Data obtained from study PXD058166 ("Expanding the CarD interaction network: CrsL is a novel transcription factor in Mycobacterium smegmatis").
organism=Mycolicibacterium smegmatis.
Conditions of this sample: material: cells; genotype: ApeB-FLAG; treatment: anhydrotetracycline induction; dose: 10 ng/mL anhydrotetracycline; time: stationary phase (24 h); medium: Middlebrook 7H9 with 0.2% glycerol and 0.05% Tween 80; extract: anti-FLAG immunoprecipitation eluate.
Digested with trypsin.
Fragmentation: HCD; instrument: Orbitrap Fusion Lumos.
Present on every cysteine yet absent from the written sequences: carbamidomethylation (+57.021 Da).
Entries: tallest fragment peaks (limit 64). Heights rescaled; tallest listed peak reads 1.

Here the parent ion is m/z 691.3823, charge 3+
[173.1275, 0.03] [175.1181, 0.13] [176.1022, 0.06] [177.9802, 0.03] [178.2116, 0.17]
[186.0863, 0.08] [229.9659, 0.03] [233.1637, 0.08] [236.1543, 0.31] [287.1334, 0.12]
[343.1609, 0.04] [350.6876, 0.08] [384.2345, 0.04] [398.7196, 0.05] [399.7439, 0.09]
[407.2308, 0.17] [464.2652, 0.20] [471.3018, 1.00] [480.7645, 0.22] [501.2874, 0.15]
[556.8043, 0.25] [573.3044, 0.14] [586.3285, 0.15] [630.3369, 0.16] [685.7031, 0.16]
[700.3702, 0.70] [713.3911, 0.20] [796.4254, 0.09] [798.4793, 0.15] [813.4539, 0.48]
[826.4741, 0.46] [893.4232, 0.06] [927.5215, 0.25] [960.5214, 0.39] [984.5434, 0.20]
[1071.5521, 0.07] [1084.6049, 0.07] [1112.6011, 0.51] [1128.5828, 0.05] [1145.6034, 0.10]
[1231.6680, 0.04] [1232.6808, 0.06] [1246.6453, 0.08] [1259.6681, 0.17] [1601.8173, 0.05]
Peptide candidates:
1. INRIESITGQFLNDPAKR (99%)
Molecular formula: C90H150N28O28; Calculated mass: 2071.1174 Da; Precursor mass error: +3.7 ppm; Bond coverage: 11 of 17; Residues the ladder does not order: I1-R3, I4-S6, P15-K17
Ion assignments: 175.1181 [y1]; 186.0863 [int(GQ)]; 236.1543 [y4++]; 287.1334 [int(TGQ)]; 343.1609 [int(LND)]; 350.6876 [y6++]; 384.2345 [b3]; 398.7196 [y7-NH3++]; 407.2308 [y7++]; 464.2652 [b8++]; 471.3018 [y4]; 480.7645 [y8++]; 556.8043 [b10++]; 573.3044 [y10++]; 586.3285 [y5]; 630.3369 [b11++]; 685.7031 [p-NH3+++]; 700.3702 [y6]; 713.3911 [b6]; 796.4254 [y7-NH3]; 798.4793 [a7]; 813.4539 [y7]; 826.4741 [b7]; 927.5215 [b8]; 960.5214 [y8]; 984.5434 [b9]; 1071.5521 [y9-NH3]; 1084.6049 [a10]; 1112.6011 [b10]; 1128.5828 [y10-NH3]; 1145.6034 [y10]; 1231.6680 [a11]; 1232.6808 [a11 isotope]; 1246.6453 [y11]; 1259.6681 [b11]; 1601.8173 [b14]